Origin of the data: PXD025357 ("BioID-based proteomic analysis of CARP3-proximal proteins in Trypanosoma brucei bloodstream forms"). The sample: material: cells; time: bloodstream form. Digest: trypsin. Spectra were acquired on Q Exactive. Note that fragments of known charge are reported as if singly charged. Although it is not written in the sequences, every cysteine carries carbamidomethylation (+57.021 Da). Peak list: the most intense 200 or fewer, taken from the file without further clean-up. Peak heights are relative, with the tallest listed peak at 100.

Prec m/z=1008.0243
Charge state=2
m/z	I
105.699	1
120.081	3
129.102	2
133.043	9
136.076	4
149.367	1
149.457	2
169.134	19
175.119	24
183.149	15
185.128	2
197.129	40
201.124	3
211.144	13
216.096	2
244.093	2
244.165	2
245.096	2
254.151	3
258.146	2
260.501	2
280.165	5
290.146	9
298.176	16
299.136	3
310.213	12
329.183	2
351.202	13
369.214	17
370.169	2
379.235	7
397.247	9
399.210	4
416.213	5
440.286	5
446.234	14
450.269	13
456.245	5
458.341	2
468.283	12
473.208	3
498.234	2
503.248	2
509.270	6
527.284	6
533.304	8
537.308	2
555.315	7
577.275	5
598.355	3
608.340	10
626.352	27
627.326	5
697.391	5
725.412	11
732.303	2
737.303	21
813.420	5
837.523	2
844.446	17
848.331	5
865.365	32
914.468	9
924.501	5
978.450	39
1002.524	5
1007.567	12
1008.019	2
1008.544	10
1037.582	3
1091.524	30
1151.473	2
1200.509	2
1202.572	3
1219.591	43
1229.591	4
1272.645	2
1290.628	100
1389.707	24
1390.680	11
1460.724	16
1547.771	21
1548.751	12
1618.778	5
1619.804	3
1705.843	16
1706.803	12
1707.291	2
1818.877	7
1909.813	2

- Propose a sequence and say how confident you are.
  VPISASAVAQLLQCMGVDR - 0.99

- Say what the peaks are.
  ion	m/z
y1	175.119
y2	290.146
y4	446.234
y5	577.275
y6	737.303
y7	865.365
y8	978.450
y9	1091.524
y10	1219.591
y11	1290.628
y12	1389.707
y13	1460.724
y14	1547.771
y15	1618.778
y16	1705.843
b2	197.129
b3	310.213
b4	397.247
b5	468.283
b6	555.315
b7	626.352
b8	725.412
b10	924.501
b11	1037.582
y7-NH3	848.331
y10-NH3	1202.572
b4-H2O	379.235
b5-H2O	450.269
b6-H2O	537.308
b7-H2O	608.340
a2	169.134
a5	440.286
a7	598.355
p++	1008.019
internal PI-CO	183.149
internal IS	201.124
internal PI	211.144
internal SAV	258.146
internal PIS-H2O	280.165
internal PIS	298.176
internal ASAV	329.183
internal PISA	369.214
internal PISAS	456.245
internal PISASA	527.284
imm. C(cam)	133.043